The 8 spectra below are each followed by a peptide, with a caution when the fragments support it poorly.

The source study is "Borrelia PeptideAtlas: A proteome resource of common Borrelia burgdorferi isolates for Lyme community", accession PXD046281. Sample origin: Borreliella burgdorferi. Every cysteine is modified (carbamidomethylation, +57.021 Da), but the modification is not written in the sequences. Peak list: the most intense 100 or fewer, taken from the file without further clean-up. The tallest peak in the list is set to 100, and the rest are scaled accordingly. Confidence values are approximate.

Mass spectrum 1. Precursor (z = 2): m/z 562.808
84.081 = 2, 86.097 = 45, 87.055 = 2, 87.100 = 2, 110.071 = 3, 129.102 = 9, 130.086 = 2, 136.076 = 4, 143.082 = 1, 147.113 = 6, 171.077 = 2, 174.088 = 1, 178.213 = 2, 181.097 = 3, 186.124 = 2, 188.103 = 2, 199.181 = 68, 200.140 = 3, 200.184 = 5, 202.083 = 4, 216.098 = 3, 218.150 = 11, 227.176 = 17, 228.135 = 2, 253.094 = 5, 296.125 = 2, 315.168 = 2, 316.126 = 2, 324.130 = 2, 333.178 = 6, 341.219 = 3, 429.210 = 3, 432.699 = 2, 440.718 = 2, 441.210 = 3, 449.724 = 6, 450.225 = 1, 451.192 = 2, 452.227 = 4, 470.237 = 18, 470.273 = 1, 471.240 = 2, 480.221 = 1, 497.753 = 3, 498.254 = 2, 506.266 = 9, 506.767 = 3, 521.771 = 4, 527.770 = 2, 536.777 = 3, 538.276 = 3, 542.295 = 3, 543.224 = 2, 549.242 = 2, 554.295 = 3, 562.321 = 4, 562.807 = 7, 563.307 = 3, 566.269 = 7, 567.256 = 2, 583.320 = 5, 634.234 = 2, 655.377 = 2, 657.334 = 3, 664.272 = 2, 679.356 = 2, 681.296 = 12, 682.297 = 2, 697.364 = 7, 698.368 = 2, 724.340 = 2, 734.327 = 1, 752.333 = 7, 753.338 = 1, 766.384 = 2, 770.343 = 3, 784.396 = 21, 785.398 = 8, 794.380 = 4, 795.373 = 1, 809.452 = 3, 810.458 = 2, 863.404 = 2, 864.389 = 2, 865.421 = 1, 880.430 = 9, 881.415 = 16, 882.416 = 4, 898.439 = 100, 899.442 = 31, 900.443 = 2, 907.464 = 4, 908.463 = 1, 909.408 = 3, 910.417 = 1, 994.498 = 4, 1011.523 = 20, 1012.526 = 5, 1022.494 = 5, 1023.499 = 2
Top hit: ILNQKLST[Phospho]K 65% / ILNQKLS[Phospho]TK 25%
The fragments leave the site open.
Peak annotations (first sequence): 898.439 is y_7, 199.181 is a_2, 86.097 is imm(L/I), 899.442 is y_7 isotope, 784.396 is y_6, 1011.523 is y_8, 227.176 is b_2, 881.415 is y_7-NH3, 129.102 is y_1-H2O, 506.266 is y_8 2+, 880.430 is y_7-H2O, 785.398 is y_6 isotope, 562.807 is parent 2+, 449.724 is y_7 2+, 147.113 is y_1, 200.184 is a_2 isotope, 1012.526 is y_8 isotope, 882.416 is y_7-NH3 isotope, 994.498 is y_8-NH3, 497.753 is y_8-NH3 2+, 506.767 is y_8 2+ isotope, 341.219 is b_3, 563.307 is parent 2+ isotope, 441.210 is y_7-NH3 2+, 554.295 is parent-NH3 2+, 200.140 is LN-CO internal, 84.081 is imm(K-NH3), 228.135 is LN internal, 766.384 is y_6-H2O, 440.718 is y_7-H2O 2+, 130.086 is y_1-NH3, 87.100 is imm(L/I) isotope, 498.254 is y_8-NH3 2+ isotope, 87.055 is imm(N), 900.443 is y_7 2nd isotope, 450.225 is y_7 2+ isotope

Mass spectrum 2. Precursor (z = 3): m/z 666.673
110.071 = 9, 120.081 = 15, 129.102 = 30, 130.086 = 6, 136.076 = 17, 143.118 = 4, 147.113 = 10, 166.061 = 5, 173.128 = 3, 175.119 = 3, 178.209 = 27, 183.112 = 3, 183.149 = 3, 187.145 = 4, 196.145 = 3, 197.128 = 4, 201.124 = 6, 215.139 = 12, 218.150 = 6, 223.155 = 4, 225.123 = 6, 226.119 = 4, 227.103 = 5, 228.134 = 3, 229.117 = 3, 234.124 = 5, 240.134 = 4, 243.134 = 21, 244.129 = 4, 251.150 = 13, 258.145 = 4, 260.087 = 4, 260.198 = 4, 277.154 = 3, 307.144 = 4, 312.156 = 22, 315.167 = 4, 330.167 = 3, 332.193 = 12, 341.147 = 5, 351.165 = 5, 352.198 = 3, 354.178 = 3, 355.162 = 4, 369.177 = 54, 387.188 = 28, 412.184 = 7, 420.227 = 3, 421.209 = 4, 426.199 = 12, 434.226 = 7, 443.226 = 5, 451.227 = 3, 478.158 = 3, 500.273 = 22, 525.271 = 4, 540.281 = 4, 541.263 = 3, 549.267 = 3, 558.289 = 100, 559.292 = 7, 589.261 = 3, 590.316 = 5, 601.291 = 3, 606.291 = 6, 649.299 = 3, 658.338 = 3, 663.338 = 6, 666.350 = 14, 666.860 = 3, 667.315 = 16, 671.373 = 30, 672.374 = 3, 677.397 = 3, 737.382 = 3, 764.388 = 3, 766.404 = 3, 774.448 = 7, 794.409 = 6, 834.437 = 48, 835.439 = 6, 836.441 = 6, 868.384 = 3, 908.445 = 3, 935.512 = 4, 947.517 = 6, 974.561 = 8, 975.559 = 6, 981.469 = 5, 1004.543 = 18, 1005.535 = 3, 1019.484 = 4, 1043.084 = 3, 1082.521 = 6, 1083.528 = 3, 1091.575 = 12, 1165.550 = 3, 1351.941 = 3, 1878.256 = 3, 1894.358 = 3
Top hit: not identified

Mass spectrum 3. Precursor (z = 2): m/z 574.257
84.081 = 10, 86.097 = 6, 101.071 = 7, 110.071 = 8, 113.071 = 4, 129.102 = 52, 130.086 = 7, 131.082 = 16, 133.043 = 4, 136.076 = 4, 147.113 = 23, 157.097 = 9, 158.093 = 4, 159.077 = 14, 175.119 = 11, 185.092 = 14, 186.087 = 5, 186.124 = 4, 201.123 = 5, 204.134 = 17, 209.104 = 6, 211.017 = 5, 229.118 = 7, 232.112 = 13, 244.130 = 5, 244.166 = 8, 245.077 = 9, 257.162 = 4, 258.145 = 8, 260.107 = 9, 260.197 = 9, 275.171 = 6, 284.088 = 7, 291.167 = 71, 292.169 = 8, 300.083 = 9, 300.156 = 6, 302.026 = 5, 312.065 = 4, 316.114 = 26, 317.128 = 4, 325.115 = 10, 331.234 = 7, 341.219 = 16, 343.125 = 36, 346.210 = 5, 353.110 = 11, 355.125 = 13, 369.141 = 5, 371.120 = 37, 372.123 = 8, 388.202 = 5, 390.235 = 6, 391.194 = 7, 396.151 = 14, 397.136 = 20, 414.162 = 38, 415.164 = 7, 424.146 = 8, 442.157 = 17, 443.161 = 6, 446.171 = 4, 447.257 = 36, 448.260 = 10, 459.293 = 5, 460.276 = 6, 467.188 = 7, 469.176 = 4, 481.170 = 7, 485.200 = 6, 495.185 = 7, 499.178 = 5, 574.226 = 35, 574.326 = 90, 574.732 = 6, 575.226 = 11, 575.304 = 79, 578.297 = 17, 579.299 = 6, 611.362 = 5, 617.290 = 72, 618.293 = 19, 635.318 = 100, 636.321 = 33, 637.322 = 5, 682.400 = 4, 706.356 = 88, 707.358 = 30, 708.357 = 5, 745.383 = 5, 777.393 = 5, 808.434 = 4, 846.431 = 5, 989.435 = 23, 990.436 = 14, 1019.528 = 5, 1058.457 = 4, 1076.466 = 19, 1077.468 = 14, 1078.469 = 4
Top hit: ASNSKFAT[Phospho]NK 85% / ASNS[Phospho]KFATNK 10%
The fragments leave the site open.
Peak annotations (first sequence): 635.318 is b_6, 706.356 is b_7, 617.290 is b_6-H2O, 129.102 is y_1-H2O, 343.125 is b_4-NH3, 636.321 is b_6 isotope, 707.358 is b_7 isotope, 147.113 is y_1, 989.435 is y_8, 1076.466 is y_9, 618.293 is b_6-H2O isotope, 442.157 is y_3, 131.082 is a_2, 159.077 is b_2, 990.436 is y_8 isotope, 1077.468 is y_9 isotope, 84.081 is imm(K-NH3), 424.146 is y_3-H2O, 130.086 is y_1-NH3, 495.185 is y_4-H2O, 443.161 is y_3 isotope, 708.357 is b_7 2nd isotope, 637.322 is b_6 2nd isotope, 244.130 is y_2-NH3, 1058.457 is y_9-H2O, 1078.469 is y_9 2nd isotope

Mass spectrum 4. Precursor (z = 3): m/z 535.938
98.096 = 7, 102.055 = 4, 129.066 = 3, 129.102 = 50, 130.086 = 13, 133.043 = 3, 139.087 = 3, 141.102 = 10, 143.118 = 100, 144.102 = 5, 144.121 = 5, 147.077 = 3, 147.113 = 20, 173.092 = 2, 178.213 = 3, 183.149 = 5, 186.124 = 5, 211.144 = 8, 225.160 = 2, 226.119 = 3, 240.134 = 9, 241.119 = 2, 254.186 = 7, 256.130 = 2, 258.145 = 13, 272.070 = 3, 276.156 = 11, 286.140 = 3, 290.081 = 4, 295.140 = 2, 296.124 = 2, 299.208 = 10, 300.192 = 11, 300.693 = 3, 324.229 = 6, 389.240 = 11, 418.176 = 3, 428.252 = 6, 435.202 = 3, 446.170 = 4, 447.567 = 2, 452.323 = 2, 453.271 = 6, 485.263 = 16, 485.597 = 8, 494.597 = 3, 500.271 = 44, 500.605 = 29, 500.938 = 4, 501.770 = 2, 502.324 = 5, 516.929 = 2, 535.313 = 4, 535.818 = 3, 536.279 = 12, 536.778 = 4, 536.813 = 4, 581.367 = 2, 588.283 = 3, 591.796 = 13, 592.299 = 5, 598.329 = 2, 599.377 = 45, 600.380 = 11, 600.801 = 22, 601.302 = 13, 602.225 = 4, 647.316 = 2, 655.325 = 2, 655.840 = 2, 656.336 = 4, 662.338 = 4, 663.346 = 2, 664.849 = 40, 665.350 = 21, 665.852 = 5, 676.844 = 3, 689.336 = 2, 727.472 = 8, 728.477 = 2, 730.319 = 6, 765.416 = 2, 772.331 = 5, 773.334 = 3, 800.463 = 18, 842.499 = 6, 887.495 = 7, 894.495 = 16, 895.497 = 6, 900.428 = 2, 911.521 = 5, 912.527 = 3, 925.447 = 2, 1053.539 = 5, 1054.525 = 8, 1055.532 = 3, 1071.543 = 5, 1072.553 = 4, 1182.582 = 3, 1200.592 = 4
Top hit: KEGAFFNKT[Phospho]ILEK picked at isotope +1 80% / KEGAFFN[Deamidated]KT[Phospho]ILEK 20%
The extra dalton could be deamidation or an isotope peak.
Peak annotations (first sequence): 129.102 is y_1-H2O, 147.113 is y_1, 130.086 is y_1-NH3, 258.145 is b_2, 276.156 is y_2, 389.240 is y_3, 240.134 is b_2-H2O, 1054.525 is y_8-H2O, 502.324 is y_4, 656.336 is b_11-H2O 2+, 102.055 is imm(E), 1055.532 is y_8-H2O isotope, 241.119 is b_2-NH3

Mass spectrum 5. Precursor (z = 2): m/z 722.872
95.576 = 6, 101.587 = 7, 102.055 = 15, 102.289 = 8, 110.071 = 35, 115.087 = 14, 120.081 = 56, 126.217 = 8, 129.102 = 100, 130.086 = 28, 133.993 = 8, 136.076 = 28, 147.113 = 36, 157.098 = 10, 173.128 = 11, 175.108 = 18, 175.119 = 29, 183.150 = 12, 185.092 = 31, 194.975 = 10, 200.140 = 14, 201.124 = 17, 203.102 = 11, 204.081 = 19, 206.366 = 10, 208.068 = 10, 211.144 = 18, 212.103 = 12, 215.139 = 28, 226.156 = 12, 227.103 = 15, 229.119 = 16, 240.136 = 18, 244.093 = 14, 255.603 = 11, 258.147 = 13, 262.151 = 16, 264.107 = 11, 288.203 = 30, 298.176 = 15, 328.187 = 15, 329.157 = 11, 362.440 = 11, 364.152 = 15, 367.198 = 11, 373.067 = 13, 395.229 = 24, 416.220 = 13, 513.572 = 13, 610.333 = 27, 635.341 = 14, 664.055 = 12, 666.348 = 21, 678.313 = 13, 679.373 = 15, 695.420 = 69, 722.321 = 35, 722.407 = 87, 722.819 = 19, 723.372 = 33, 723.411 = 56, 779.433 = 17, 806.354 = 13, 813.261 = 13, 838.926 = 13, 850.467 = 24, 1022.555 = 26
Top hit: unassigned

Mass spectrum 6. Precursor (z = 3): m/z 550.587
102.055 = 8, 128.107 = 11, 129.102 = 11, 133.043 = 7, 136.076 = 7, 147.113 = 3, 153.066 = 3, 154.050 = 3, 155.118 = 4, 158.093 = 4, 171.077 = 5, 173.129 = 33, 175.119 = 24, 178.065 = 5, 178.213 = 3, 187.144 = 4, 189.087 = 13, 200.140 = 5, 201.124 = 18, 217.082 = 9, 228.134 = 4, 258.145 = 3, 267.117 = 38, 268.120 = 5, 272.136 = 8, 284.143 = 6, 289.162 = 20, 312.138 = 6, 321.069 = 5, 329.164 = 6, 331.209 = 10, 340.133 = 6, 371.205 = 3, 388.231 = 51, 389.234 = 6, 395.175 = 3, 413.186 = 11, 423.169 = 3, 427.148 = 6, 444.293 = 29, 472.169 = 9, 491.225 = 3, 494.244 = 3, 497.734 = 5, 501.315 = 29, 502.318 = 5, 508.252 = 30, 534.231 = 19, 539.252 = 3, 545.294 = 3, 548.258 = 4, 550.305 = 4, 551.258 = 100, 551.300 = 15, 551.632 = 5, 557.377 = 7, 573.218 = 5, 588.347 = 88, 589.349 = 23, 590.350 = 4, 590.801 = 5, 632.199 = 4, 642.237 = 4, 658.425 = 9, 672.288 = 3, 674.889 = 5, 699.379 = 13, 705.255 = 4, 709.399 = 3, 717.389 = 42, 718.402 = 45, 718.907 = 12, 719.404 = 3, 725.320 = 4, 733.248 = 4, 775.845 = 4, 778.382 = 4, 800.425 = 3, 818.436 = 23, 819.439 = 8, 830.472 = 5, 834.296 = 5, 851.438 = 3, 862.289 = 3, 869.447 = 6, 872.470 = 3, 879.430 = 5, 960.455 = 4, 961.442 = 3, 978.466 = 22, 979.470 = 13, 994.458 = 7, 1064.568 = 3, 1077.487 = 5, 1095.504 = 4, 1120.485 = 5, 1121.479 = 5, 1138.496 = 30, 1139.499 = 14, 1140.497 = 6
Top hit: not identified

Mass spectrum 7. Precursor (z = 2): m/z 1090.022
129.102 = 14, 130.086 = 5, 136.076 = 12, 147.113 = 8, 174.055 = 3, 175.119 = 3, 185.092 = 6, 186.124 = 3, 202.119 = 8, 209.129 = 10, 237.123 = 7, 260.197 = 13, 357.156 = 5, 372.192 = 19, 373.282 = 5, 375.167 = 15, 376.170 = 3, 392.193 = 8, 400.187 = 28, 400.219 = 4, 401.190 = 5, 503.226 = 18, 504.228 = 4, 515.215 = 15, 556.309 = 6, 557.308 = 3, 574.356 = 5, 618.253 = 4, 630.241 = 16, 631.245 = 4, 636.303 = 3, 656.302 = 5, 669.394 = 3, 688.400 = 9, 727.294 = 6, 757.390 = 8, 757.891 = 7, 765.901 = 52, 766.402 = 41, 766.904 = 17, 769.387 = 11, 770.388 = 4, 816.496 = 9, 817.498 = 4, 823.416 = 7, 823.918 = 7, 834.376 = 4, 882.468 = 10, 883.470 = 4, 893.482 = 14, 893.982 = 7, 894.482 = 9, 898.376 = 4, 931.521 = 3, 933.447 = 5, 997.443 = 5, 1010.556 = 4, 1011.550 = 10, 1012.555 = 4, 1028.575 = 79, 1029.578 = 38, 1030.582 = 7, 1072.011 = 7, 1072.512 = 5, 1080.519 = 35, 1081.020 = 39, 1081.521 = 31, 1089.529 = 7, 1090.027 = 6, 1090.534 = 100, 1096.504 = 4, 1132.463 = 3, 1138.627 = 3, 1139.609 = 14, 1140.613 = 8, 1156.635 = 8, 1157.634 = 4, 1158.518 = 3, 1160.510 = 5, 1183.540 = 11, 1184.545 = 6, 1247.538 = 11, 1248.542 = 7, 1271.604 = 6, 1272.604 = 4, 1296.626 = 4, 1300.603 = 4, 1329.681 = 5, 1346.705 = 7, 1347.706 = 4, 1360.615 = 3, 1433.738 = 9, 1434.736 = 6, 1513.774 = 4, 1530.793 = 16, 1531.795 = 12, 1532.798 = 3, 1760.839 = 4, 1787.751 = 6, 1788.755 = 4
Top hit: no peptide assigned

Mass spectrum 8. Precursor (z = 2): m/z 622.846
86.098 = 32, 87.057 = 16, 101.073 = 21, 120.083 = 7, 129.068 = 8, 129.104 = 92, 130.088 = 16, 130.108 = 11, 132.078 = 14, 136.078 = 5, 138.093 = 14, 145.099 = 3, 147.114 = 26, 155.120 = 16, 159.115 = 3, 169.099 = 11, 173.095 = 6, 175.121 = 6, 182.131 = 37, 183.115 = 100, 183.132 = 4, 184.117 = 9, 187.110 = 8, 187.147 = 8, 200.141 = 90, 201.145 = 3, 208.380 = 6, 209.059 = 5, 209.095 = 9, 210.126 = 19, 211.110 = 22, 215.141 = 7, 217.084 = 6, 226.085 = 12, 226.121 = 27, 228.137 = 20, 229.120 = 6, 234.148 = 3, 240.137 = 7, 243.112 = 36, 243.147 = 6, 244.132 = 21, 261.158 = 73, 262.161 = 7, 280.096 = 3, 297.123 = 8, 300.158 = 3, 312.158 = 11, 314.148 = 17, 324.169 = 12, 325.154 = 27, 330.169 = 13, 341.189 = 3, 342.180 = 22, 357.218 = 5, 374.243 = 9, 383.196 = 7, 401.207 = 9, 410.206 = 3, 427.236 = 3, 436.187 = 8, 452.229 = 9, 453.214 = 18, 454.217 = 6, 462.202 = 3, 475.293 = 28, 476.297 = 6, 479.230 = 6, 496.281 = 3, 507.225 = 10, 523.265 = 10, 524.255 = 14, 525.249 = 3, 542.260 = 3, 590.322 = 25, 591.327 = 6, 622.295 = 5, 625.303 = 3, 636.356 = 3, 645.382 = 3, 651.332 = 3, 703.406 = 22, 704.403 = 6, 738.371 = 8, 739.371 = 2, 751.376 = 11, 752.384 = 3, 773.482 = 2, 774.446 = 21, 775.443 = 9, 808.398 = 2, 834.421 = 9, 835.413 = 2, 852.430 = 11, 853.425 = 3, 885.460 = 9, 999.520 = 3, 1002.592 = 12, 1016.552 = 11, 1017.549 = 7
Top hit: no peptide assigned